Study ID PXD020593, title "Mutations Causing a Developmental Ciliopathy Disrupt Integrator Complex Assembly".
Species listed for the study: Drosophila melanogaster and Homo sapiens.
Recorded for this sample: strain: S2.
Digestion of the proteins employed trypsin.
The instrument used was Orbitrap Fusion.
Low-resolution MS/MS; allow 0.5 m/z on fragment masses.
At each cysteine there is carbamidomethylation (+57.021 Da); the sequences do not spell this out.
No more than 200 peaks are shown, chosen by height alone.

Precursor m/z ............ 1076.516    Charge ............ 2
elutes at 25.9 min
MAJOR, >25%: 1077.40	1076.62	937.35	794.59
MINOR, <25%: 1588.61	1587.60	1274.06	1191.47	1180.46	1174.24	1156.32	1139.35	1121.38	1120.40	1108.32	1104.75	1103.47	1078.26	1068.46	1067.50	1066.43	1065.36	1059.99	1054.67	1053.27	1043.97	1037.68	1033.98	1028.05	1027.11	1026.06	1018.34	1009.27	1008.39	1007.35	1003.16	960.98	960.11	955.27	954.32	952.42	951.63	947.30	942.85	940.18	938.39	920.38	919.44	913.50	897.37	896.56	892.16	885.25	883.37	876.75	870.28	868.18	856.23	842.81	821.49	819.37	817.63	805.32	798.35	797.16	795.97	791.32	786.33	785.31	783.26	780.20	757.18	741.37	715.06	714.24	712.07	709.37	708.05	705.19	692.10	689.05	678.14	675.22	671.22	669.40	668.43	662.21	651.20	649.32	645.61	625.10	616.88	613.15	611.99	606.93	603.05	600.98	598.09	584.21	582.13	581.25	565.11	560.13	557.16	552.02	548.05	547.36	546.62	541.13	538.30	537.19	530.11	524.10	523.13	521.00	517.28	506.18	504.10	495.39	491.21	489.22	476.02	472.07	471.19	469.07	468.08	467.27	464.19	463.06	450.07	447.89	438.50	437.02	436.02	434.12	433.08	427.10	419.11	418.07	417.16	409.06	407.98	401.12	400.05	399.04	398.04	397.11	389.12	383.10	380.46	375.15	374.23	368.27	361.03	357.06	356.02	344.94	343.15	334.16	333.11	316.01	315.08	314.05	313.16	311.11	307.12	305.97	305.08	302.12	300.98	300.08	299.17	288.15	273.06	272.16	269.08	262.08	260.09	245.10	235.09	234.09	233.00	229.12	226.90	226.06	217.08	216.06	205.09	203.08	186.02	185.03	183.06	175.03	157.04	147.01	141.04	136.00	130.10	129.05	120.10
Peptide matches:
* TMQGFPFYDKPMQIAYSK (confidence 0.99)
Modified residues: none
Theoretical neutral mass: 2151.0169 Da
Bond coverage: 14 of 17
Source protein: U1 small nuclear ribonucleoprotein A (snf, P43332)
Organism: Drosophila melanogaster
Order taken from the database: T1-M2, F7-Y8, P11-M12
Peak assignments:
y13(2+)	794.59
y8	937.35
y2	234.09
b4	418.07
y3	397.11
y1-18	129.05
y4	468.08
y8+i	938.39
y9	1065.36
b5	565.11
y15(2+)	896.56
a3	333.11
a5	537.19
p-18(2+)	1067.50
b4-18	400.05
imm. F	120.10
y10	1180.46
y1	147.01
b2	233.00
b3	361.03
y4+i	469.07
b5-17	548.05
imm. Y	136.00
y2-18	216.06
y3+i	398.04
y9+i	1066.43
y6	709.37
b8-18	954.32
b4+i	419.11
b7-18	791.32
b6	662.21
y5	581.25
y4-18	450.07
y13	1587.60